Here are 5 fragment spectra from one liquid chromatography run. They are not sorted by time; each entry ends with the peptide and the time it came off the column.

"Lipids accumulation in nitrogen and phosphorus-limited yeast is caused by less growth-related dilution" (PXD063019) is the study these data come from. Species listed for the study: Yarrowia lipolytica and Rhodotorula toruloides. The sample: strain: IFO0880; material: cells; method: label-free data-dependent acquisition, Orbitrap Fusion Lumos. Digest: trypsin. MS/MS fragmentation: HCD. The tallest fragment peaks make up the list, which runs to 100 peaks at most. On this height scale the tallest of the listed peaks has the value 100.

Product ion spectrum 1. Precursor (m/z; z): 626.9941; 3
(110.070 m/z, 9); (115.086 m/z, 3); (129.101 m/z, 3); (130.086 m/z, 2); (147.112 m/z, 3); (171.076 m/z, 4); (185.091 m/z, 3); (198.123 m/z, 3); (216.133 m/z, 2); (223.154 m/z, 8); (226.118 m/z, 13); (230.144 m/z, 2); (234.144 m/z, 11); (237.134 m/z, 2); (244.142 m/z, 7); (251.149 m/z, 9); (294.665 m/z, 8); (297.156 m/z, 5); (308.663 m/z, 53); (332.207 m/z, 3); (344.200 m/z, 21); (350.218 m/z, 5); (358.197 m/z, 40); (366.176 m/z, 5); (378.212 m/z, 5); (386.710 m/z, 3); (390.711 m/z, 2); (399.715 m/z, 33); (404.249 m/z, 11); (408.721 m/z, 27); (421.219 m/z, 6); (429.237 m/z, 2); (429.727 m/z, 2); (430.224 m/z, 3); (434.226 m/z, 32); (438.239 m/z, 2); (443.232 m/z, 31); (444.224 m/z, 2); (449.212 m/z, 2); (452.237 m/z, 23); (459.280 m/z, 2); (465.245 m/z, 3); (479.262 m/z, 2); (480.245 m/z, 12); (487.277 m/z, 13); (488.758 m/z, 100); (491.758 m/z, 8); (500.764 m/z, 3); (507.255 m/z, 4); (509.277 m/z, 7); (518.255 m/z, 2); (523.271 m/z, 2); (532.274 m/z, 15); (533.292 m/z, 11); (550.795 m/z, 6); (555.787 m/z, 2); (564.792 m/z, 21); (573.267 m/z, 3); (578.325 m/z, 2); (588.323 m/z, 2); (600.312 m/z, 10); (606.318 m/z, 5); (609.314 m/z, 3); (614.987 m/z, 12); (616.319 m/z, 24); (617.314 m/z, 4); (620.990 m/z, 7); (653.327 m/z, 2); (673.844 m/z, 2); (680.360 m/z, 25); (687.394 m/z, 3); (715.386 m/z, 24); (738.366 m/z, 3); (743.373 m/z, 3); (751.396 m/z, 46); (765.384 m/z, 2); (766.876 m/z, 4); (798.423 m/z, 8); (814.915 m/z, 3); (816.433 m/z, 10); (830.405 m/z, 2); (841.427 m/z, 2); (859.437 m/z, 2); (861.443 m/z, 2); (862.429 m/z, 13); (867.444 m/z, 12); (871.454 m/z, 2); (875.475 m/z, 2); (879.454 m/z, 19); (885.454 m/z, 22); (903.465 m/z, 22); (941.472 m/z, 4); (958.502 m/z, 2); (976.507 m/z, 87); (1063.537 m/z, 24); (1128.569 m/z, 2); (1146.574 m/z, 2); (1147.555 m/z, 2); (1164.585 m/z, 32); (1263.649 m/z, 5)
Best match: HIVHEVTSPQAFEGLSK
Estimated confidence: almost certain
Ion assignments: imm H at 110.070, y1-H2O at 129.101, y1-NH3 at 130.086, y1 at 147.112, internal-SP at 185.091, internal-PQ-CO at 198.123, y2-H2O at 216.133, a2 at 223.154, internal-PQ at 226.118, y2 at 234.144, internal-VH at 237.134, b4++ at 244.142, b2 at 251.149, internal-PQA at 297.156, b5++ at 308.663, b3-H2O at 332.207, b3 at 350.218, b6++ at 358.197, internal-VHE at 366.176, b7-H2O++ at 399.715, y4 at 404.249, b7++ at 408.721, b8-H2O++ at 443.232, internal-PQAF at 444.224, b8++ at 452.237, a4 at 459.280, internal-VHEV at 465.245, internal-IVHE at 479.262, y9-NH3++ at 480.245, b4 at 487.277, y9++ at 488.758, b9-H2O++ at 491.758, b9++ at 500.764, y10-H2O++ at 523.271, y10++ at 532.274, y5 at 533.292, b10-H2O++ at 555.787, b10++ at 564.792, internal-PQAFE at 573.267, a5 at 588.323, b11++ at 600.312, b5 at 616.319, precursor-H2O+++ at 620.990, b12++ at 673.844, y6 at 680.360, a6 at 687.394, b6 at 715.386, b13++ at 738.366, y7 at 751.396, y14++ at 765.384, b14++ at 766.876, b7-H2O at 798.423, y15++ at 814.915, b7 at 816.433, y8-H2O at 861.443, y8-NH3 at 862.429, y16++ at 871.454, a8 at 875.475, y8 at 879.454, b8-H2O at 885.454, b8 at 903.465, y9-H2O at 958.502, y9 at 976.507, y10 at 1063.537, b10 at 1128.569, y11-H2O at 1146.574, y11-NH3 at 1147.555, y11 at 1164.585, y12 at 1263.649
Recorded at 45.4 min

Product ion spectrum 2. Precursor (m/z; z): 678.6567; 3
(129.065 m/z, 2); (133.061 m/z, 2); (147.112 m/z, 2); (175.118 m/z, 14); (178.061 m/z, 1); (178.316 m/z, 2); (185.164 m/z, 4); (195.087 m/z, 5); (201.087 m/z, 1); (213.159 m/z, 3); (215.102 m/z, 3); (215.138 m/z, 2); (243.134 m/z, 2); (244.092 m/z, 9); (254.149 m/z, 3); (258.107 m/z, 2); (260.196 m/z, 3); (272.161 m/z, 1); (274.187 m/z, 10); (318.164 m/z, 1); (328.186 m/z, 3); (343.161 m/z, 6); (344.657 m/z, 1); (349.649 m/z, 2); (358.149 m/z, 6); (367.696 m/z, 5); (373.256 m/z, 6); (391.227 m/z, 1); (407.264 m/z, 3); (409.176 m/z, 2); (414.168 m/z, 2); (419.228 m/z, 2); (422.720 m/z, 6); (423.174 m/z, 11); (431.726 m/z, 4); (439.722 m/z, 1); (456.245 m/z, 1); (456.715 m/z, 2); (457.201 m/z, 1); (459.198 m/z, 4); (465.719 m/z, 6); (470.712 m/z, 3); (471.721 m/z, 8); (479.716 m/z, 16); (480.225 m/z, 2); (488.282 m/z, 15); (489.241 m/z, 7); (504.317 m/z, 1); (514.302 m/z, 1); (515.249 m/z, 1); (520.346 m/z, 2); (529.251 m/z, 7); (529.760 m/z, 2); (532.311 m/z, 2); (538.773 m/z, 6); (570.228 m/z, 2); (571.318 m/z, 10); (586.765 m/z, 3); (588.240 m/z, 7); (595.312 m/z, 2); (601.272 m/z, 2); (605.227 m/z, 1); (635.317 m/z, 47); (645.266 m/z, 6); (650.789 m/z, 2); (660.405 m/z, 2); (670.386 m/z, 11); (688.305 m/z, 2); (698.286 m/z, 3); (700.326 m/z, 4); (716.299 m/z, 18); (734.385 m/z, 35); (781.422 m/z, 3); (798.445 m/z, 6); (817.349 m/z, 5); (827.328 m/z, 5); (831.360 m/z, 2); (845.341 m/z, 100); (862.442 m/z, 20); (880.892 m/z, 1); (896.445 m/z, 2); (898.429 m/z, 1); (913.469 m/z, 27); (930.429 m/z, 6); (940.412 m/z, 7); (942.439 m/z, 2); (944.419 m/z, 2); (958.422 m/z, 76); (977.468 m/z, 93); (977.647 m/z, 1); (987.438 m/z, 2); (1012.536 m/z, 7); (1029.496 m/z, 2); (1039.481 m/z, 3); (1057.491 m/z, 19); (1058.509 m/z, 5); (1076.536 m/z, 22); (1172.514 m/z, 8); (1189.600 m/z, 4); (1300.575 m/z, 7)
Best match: GHYTEGAELVDQVM(ox)DVVR
Estimated confidence: almost certain
Ion assignments: internal-GA at 129.065, y1 at 175.118, internal-LV-CO at 185.164, b2 at 195.087, internal-AE at 201.087, internal-LV at 213.159, internal-VD at 215.102, internal-EL-CO at 215.138, internal-EL at 243.134, internal-DQ at 244.092, internal-EGA at 258.107, y2 at 274.187, y5++ at 318.164, internal-LVD at 328.186, internal-VDQ at 343.161, b7-H2O++ at 349.649, b3 at 358.149, y6++ at 367.696, y3 at 373.256, b8-H2O++ at 414.168, y7-H2O++ at 422.720, b8++ at 423.174, y7++ at 431.726, internal-LVDQ at 456.245, b4 at 459.198, b9-H2O++ at 470.712, b9++ at 479.716, y4 at 488.282, y8++ at 489.241, b10++ at 529.251, y9-H2O++ at 529.760, y9++ at 538.773, b5-H2O at 570.228, y5-CH4SO at 571.318, b11++ at 586.765, b5 at 588.240, y10++ at 595.312, y5 at 635.317, b6 at 645.266, b12++ at 650.789, y6-CH4SO at 670.386, a7 at 688.305, b7-H2O at 698.286, b13++ at 700.326, b7 at 716.299, y6 at 734.385, y7-CH4SO at 798.445, a8 at 817.349, b8-H2O at 827.328, b15++ at 831.360, b8 at 845.341, y7 at 862.442, b16++ at 880.892, y8-CH4SO at 913.469, b17++ at 930.429, b9-H2O at 940.412, b9 at 958.422, y8 at 977.468, y9-CH4SO at 1012.536, a10 at 1029.496, b10-H2O at 1039.481, b10 at 1057.491, y9 at 1076.536, b11 at 1172.514, b12 at 1300.575
Recorded at 67.1 min

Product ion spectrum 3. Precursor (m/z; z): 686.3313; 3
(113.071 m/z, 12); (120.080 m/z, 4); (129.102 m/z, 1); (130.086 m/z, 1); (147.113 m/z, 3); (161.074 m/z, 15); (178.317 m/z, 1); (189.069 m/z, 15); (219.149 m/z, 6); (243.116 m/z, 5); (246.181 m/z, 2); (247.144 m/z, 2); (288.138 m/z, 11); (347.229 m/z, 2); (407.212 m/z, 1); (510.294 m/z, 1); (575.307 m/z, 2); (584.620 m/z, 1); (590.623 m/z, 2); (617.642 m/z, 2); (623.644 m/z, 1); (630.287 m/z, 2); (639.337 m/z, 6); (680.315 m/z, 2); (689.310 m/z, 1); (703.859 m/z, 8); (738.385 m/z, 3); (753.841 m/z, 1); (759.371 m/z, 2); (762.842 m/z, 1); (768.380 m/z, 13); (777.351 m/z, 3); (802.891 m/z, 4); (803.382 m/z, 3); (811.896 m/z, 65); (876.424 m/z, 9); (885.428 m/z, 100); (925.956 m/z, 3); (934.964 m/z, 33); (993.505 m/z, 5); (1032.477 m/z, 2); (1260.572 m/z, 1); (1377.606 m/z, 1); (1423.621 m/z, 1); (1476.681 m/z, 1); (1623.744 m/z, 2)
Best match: GMVFSEEQRPGTPMYTVK
Estimated confidence: almost certain
Ion assignments: imm F at 120.080, y1-H2O at 129.102, y1-NH3 at 130.086, y1 at 147.113, a2 at 161.074, b2 at 189.069, internal-VF-CO at 219.149, y2 at 246.181, internal-VF at 247.144, b3 at 288.138, y3 at 347.229, y4 at 510.294, y10++ at 575.307, y15+++ at 590.623, y16+++ at 623.644, y11++ at 639.337, y12++ at 703.859, y6 at 738.385, y13-H2O++ at 759.371, y13++ at 768.380, y14-H2O++ at 802.891, y14-NH3++ at 803.382, y14++ at 811.896, y15-H2O++ at 876.424, y15++ at 885.428, y16-H2O++ at 925.956, y16++ at 934.964, y9 at 993.505
Recorded at 52.4 min

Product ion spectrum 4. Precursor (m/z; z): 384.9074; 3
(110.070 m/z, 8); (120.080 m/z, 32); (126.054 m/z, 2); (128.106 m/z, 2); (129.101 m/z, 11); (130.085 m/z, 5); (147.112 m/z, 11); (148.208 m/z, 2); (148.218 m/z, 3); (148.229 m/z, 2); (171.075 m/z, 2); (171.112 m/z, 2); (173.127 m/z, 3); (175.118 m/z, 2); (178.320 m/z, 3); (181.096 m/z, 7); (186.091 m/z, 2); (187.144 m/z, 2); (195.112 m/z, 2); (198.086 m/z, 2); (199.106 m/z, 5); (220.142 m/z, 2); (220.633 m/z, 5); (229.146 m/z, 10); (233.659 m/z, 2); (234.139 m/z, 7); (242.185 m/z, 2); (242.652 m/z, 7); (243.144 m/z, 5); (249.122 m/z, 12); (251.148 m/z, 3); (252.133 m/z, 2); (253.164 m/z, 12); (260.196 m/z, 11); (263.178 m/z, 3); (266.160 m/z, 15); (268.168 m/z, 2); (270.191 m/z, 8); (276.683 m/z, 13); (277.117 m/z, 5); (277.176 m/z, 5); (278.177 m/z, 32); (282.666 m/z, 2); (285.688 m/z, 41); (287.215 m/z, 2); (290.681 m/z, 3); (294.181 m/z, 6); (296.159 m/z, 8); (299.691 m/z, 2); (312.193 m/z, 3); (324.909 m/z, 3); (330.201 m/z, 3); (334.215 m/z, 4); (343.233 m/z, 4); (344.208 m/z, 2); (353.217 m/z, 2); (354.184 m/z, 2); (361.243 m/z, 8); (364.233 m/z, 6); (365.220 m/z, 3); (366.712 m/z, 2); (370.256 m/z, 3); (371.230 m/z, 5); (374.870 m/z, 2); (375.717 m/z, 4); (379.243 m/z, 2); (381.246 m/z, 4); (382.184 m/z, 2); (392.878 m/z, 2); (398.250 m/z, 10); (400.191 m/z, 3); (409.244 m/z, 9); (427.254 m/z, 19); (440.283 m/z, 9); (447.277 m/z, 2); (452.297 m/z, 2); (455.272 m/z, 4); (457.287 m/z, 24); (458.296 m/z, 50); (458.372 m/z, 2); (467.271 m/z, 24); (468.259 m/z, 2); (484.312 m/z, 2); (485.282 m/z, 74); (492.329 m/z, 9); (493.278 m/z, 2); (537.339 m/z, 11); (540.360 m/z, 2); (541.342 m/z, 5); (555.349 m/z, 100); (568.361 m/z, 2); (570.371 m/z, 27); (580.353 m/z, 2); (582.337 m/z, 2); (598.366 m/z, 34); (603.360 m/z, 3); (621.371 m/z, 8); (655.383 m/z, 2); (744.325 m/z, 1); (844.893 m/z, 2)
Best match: LRQSLPPTLK
Estimated confidence: almost certain
Ion assignments: y1-H2O at 129.101, y1-NH3 at 130.085, y1 at 147.112, internal-PT-CO at 171.112, internal-PT-H2O at 181.096, internal-PP at 195.112, internal-PT at 199.106, b4-H2O++ at 234.139, y2-H2O at 242.185, b4++ at 243.144, b2-NH3 at 253.164, y2 at 260.196, b2 at 270.191, y5++ at 278.177, b5-H2O++ at 290.681, internal-PTL-H2O at 294.181, internal-PPT at 296.159, internal-PTL at 312.193, y3-H2O at 343.233, y3 at 361.243, a3 at 370.256, b3 at 398.250, internal-LPPT at 409.244, y4-H2O at 440.283, a4 at 457.287, y4 at 458.296, b4-H2O at 467.271, b4-NH3 at 468.259, b4 at 485.282, y5-H2O at 537.339, y5 at 555.349, a5 at 570.371, b5-H2O at 580.353, b5 at 598.366
Recorded at 37.7 min

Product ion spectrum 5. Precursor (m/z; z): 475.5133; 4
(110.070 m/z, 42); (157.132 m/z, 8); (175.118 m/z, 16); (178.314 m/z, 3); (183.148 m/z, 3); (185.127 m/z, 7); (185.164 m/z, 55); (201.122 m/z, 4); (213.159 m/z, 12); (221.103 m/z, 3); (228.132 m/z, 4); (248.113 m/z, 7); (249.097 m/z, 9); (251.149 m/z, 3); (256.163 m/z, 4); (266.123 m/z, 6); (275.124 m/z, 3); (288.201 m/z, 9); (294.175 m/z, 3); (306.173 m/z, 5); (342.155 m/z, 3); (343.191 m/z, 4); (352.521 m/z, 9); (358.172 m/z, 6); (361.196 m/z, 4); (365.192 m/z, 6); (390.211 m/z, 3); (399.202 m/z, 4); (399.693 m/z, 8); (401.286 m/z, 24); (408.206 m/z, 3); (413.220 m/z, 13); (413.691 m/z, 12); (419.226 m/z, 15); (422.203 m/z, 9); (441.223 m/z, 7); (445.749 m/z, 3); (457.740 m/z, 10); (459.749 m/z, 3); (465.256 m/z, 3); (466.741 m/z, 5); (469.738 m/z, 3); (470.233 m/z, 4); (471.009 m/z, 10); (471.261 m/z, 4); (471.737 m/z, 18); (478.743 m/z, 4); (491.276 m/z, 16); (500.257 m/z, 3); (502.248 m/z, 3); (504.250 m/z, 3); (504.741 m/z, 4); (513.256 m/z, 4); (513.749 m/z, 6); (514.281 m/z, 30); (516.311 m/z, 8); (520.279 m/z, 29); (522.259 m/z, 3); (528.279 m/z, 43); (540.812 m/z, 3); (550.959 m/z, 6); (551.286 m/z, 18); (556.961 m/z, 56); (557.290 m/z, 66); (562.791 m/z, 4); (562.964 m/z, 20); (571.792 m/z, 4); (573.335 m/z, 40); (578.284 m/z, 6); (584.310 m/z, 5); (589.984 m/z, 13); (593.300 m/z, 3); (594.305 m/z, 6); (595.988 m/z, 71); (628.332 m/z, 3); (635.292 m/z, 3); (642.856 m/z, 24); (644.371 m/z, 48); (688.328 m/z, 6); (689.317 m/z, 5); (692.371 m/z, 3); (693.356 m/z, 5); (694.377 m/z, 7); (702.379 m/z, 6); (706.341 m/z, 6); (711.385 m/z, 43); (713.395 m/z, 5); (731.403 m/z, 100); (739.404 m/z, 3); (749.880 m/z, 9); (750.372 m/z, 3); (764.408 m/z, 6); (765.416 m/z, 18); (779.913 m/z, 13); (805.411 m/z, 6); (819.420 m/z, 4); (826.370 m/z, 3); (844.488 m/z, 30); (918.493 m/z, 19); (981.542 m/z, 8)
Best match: LVQHHGFVHLSAGDLLR
Estimated confidence: almost certain
Ion assignments: imm H at 110.070, y1 at 175.118, a2 at 185.164, internal-LS at 201.122, b2 at 213.159, internal-VQ at 228.132, internal-HL at 251.149, internal-QH at 266.123, internal-HH at 275.124, y2 at 288.201, internal-HGF at 342.155, b9+++ at 352.521, internal-VQH at 365.192, y3 at 401.286, b11+++ at 419.226, internal-HGFV at 441.223, b8++ at 459.749, precursor-H2O++++ at 471.009, precursor-NH3++++ at 471.261, y9++ at 491.276, b14+++ at 500.257, internal-VQHH at 502.248, y4 at 516.311, y14+++ at 520.279, b9++ at 528.279, y10++ at 540.812, y15+++ at 562.964, y5 at 573.335, y16+++ at 595.988, b11++ at 628.332, y12++ at 642.856, y6 at 644.371, b13++ at 692.371, y13-H2O++ at 702.379, y13++ at 711.385, y7-H2O at 713.395, y7 at 731.403, b14++ at 749.880, y14++ at 779.913, b7 at 819.420, y8 at 844.488, b8 at 918.493, y9 at 981.542
Recorded at 52.7 min